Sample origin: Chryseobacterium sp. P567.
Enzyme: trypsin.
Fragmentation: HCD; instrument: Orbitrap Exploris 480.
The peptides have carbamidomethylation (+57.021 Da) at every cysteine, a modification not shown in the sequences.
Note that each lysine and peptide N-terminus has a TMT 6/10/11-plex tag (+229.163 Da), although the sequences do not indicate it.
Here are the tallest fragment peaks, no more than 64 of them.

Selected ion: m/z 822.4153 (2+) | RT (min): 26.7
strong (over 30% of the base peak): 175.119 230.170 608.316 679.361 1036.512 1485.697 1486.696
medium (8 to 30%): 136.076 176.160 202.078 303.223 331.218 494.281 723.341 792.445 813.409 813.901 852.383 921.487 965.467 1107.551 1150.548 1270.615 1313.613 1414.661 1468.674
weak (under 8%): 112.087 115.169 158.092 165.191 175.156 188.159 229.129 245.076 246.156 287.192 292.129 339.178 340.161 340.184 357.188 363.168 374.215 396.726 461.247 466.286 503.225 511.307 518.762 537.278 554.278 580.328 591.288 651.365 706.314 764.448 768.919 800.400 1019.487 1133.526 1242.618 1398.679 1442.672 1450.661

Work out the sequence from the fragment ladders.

The precursor m/z of 822.4153 at charge 2+ translates to a neutral mass of 1642.816 Da.

The y series is read from the C-terminus and starts from water plus a proton (19.018):
y1 175.119: +156.101 = R
y2 246.156: +71.037 = A
y3 374.215: +128.059 = Q
y4 537.278: +163.063 = Y
y(n) 723.341: +186.063 = a gap (could be W, or A + D, or E + G, in either order)
y(n) 852.383: +129.042 = E
y(n) 965.467: +113.084 = L/I
y(n) 1150.548: +185.081 = a gap (could be A + N, or G + Q, in either order)
y(n) 1313.613: +163.065 = Y
The gap from the last y ion to the whole peptide (MH+) is 330.21, which corresponds to T with the terminal +229.16

For the b series, read from the N-terminus and start from a proton (1.007):
b1 331.218: +330.211 = T with the terminal +229.16
b2 494.281: +163.063 = Y
b4 679.361: +185.080 = a gap (could be A + N, or G + Q, in either order)
b5 792.445: +113.084 = L/I
b6 921.487: +129.042 = E
b7 1036.512: +115.025 = tentatively D
b8 1107.551: +71.039 = A
b9 1270.615: +163.064 = Y
b10 1398.679: +128.064 = Q
Going from the last b ion to the whole peptide (MH+ minus water): 227.13 = a gap (could be A + R, or L/I + N, or Q + V, in either order)

So far the sequence reads TY[185.080 Da]LE[115.025 Da]AYQAR, with masses in place of the unread parts. Read L as L or I.

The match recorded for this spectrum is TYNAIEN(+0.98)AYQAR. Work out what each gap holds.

NA accounts for the 185.080 gap (calc. 185.080).
N(+0.98) accounts for the 115.025 gap (calc. 115.027).
Calculated mass 1642.815 Da; observed 1642.816 Da.

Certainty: probable, 95%
Assigned peaks: b7 (1036.51), tag ion (230.17), b4 (679.36), y1 (175.12), b1 (331.22), immonium Y (136.08), b8 (1107.55), y11 (1313.61), b5 (792.45), y10 (1150.55), p-17^2+ (813.90), y6 (723.34), a1 (303.22), y8 (965.47), b6 (921.49), b2 (494.28), y7 (852.38), p-18^2+ (813.41), b9 (1270.62), a4 (651.37), y1-17 (158.09), y2 (246.16), a2 (466.29), b10 (1398.68), y3-17 (357.19), int(YQ) (292.13), y2-17 (229.13), y10-17 (1133.53), y4 (537.28), y3 (374.22), a5 (764.45), a3 (580.33), int(AYQ) (363.17), immonium R-17 (112.09), a9 (1242.62), int(EN(+0.98)) (245.08), b7-17 (1019.49), y6-17 (706.31)